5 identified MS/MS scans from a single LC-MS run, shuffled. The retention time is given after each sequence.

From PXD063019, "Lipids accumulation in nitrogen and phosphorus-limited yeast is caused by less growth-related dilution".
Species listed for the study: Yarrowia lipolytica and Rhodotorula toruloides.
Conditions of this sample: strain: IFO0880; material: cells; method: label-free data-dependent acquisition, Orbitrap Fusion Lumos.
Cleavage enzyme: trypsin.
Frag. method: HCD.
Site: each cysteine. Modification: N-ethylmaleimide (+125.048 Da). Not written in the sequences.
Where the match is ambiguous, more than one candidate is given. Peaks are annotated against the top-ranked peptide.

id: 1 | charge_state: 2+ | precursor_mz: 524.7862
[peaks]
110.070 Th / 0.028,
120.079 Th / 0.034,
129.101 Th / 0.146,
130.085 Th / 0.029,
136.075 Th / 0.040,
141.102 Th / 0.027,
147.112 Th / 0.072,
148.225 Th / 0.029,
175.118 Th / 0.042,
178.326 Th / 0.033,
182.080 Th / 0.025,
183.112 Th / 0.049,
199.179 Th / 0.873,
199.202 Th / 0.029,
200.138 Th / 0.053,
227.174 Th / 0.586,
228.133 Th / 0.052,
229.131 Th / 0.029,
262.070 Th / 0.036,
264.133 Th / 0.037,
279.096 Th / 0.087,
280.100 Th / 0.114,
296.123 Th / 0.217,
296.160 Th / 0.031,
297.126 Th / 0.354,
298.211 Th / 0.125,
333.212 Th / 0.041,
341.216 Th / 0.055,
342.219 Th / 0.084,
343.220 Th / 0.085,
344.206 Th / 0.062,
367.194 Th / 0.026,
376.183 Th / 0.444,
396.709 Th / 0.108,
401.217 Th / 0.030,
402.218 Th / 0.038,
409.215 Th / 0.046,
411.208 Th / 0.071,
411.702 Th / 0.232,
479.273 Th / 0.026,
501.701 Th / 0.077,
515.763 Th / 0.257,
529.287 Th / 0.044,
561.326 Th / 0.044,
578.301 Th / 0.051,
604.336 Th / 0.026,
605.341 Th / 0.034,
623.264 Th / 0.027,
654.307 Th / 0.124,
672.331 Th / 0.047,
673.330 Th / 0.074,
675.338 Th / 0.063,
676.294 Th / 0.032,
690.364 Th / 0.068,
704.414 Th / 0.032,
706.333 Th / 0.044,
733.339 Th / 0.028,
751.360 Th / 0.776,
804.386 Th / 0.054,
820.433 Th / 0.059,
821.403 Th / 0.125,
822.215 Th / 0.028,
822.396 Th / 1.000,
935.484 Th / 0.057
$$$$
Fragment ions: 147.112 = y1 +K, 367.194 = y3 +GY, 654.307 = y6 +GTE, 751.360 = y7 +P, 376.183 = y7++, 822.396 = y8 +A, 411.702 = y8++, 935.484 = y9 +I, 227.174 = b2 +LI, 298.211 = b3 +A, 129.101 = y1-H2O, 130.085 = y1-NH3, 804.386 = y8-H2O, 199.179 = a2, 136.075 = immonium Y
Best candidate: LIAPGTEGYK, 99%
RT (min): 36.0

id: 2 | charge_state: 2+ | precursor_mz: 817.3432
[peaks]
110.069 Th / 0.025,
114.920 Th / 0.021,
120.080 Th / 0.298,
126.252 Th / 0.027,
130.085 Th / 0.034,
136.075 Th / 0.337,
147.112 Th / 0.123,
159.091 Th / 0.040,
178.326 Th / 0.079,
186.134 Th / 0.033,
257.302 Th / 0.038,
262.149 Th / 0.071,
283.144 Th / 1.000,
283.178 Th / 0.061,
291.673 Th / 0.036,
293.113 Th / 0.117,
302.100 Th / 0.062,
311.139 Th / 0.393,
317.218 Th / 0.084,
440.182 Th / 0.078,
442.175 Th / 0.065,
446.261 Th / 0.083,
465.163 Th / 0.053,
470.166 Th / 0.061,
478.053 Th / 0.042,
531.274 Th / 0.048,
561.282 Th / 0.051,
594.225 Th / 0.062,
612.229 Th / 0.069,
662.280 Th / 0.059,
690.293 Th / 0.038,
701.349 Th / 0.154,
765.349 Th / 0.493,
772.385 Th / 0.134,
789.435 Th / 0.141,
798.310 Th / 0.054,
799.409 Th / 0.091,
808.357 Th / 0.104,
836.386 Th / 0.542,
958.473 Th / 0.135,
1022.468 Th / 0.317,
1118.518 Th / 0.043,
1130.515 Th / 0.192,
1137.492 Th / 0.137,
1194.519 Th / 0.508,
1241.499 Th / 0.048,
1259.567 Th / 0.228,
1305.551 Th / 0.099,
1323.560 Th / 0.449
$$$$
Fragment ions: 147.112 = y1 +K, 317.218 = y3 +AV, 446.261 = y4 +E, 561.282 = y5 +D, 765.349 = y7 +GM(ox), 836.386 = y8 +A, 1022.468 = y9 +W, 1137.492 = y10 +D, 1194.519 = y11 +G, 1323.560 = y12 +E, 662.280 = y12++, 311.139 = b2 +FY, 440.182 = b3 +E, 612.229 = b5 +GD, 798.310 = b6 +W, 130.085 = y1-NH3, 701.349 = y7-CH4SO, 772.385 = y8-CH4SO, 1130.515 = y11-CH4SO, 1305.551 = y12-H2O, 594.225 = b5-H2O, 283.144 = a2, 293.113 = int(YE), 302.100 = int(EGD), 465.163 = int(YEGD), 120.080 = immonium F, 136.075 = immonium Y, 159.091 = immonium W
Best candidate: FYEGDWAGM(ox)DEAVK, 99%
RT (min): 50.5

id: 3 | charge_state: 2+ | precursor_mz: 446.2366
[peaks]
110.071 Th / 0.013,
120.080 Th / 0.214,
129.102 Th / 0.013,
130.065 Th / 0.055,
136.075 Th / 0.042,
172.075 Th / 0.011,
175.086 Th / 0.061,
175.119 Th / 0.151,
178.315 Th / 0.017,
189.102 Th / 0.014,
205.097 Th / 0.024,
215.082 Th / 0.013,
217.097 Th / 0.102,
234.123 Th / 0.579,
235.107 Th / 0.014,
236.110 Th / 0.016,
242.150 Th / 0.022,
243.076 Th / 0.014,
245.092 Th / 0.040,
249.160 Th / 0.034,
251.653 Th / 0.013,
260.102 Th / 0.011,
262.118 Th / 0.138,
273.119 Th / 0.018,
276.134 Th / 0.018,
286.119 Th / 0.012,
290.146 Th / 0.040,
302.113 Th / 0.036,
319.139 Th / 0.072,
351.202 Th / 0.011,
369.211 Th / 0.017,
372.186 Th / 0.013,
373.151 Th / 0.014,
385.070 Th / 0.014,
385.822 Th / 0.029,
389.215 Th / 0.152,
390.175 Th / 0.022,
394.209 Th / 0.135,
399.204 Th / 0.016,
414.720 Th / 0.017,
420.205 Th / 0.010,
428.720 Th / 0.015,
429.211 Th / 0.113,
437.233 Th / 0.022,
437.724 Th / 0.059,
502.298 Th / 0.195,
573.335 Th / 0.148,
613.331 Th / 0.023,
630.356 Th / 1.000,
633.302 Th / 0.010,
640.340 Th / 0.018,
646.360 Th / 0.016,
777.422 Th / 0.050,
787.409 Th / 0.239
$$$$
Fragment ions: 175.119 = y1 +R, 290.146 = y2 +D, 389.215 = y3 +V, 502.298 = y4 +L, 251.653 = y4++, 573.335 = y5 +A, 630.356 = y6 +G, 777.422 = y7 +F, 262.118 = b2 +NF, 319.139 = b3 +G, 390.175 = b4 +A, 273.119 = y2-NH3, 372.186 = y3-NH3, 613.331 = y6-NH3, 245.092 = b2-NH3, 302.113 = b3-NH3, 373.151 = b4-NH3, 234.123 = a2, 437.233 = parent-H2O++, 437.724 = parent-NH3++, 205.097 = int(FG), 242.150 = int(GAL), 276.134 = int(FGA), 120.080 = immonium F
Best candidate: NFGALVDR, 99%
RT (min): 43.7

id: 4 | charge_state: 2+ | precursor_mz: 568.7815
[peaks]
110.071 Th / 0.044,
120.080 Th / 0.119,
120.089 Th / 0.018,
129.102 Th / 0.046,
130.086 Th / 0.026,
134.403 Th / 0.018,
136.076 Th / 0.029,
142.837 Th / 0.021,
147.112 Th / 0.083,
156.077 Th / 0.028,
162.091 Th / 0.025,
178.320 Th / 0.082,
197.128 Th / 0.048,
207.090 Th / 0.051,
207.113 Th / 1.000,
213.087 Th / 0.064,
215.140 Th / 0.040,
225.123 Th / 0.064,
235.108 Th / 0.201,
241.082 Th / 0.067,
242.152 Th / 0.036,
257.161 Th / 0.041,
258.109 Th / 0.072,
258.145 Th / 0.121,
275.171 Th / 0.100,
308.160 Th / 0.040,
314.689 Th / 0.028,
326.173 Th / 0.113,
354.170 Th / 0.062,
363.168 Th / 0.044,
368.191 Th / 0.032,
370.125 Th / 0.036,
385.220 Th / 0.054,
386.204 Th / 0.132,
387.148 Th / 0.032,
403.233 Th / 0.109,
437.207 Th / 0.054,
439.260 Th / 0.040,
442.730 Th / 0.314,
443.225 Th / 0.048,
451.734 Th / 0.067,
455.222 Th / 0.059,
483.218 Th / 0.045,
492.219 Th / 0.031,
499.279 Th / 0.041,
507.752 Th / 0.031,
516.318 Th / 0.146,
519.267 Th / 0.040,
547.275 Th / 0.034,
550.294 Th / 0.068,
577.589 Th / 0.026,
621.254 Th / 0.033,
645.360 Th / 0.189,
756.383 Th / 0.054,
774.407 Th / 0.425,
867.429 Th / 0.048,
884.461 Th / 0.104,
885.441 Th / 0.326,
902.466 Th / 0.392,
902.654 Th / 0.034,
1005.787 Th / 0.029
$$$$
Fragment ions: 147.112 = y1 +K, 275.171 = y2 +Q, 403.233 = y3 +Q, 516.318 = y4 +L, 645.360 = y5 +E, 774.407 = y6 +E, 902.466 = y7 +Q, 451.734 = y7++, 235.108 = b2 +SF, 363.168 = b3 +Q, 621.254 = b5 +EE, 129.102 = y1-H2O, 130.086 = y1-NH3, 257.161 = y2-H2O, 258.145 = y2-NH3, 385.220 = y3-H2O, 386.204 = y3-NH3, 756.383 = y6-H2O, 884.461 = y7-H2O, 885.441 = y7-NH3, 442.730 = y7-H2O++, 443.225 = y7-NH3++, 207.113 = a2, 242.152 = int(LQ), 258.109 = int(QE), 120.080 = immonium F
Best candidate: SFQEELQQK, 99%
RT (min): 33.6

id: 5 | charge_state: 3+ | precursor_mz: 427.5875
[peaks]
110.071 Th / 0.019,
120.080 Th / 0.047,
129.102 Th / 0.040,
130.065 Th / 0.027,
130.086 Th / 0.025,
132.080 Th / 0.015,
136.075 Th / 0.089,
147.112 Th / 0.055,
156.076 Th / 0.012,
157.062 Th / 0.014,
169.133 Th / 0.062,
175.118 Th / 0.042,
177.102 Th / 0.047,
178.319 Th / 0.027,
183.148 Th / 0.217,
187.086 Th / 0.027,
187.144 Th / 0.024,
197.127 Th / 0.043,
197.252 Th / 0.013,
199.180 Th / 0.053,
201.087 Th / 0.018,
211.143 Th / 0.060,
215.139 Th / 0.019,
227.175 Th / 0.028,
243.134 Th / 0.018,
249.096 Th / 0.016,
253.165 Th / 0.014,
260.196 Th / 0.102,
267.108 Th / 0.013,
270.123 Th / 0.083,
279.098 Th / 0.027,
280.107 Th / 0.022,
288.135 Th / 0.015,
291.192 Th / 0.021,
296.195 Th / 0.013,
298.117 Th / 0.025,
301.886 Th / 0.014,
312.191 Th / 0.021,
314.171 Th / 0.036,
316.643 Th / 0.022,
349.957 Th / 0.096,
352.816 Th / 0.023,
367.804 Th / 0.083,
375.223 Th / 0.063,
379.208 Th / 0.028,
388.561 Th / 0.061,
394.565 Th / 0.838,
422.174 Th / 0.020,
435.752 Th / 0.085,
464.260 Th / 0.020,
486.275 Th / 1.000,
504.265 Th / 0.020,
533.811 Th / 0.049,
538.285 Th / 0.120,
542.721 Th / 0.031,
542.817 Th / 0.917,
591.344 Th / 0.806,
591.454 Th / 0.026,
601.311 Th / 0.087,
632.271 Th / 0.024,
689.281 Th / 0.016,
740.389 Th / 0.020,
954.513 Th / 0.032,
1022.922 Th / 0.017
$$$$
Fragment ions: 175.118 = y1 +R, 601.311 = y5, 379.208 = y6++ +R, 435.752 = y7++ +L, 486.275 = y8++ +T, 542.817 = y9++ +I, 591.344 = y10++ +P, 394.565 = y10+++, 197.127 = b2 +VP, 740.389 = y6-NH3, 954.513 = y8-NH3, 533.811 = y9-H2O++, 169.133 = a2, 183.148 = int(PI-CO), 187.144 = int(IT-CO), 211.143 = int(PI), 215.139 = int(IT), 312.191 = int(PIT)
Best candidate: VPITLRPPMTR, 99%
RT (min): 50.9